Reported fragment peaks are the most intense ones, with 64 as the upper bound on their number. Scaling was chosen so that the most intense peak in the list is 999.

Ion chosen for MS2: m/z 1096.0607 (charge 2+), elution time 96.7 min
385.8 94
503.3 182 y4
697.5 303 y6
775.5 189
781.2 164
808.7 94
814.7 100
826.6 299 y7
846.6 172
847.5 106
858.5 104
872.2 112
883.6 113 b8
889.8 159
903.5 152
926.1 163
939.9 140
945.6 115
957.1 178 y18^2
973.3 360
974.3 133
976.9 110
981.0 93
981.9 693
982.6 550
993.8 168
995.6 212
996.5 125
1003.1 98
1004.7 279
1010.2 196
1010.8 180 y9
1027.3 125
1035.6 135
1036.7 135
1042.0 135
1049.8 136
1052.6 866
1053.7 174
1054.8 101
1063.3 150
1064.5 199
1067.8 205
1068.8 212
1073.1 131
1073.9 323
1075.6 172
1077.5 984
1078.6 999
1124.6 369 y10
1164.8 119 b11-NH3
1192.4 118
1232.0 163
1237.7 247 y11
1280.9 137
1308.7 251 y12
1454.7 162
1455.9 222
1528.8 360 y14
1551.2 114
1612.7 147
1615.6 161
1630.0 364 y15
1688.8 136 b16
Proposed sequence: YDIAVTGYALNALEGHSQLR
ID confidence: confident, 99%
Also possible: nothing close
Mods: none
Elemental formula: C97H151N27O31
Theoretical neutral mass: 2190.1069 Da
Precursor mass error: -0.0 ppm
Intensity explained: 22%
Bonds covered: 10 of 19
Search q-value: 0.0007
Protein's organism: Saccharomyces cerevisiae
Neutral mass: 2190.107 Da

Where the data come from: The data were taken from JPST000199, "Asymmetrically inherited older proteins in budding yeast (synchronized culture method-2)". This one is from Saccharomyces cerevisiae. The study seeks yeast proteins whose older copies are preferentially retained by mother cells at division, which may contribute to replicative aging. Virgin G1 cells were grown through one synchronized cycle while newly synthesized proteins were labelled with stable-isotope amino acids; mother and daughter cells were then separated and their proteomes analysed in three datasets, each fractionated. Virgin G1 cells cell-surface biotinylated, one synchronized cycle with stable-isotope amino acid labelling of new proteins; mothers and daughters separated; proteins fractionated (24 fractions) and analysed by LC-MS/MS on LTQ Orbitrap. Recorded for this sample: run type: fraction series; material: mother cells; time: one synchronized cell cycle from virgin G1 cells; fraction: 9. Protein digestion was performed with trypsin. Acquired on LTQ Orbitrap. Fragment masses are of low resolution, good to about 0.5 m/z.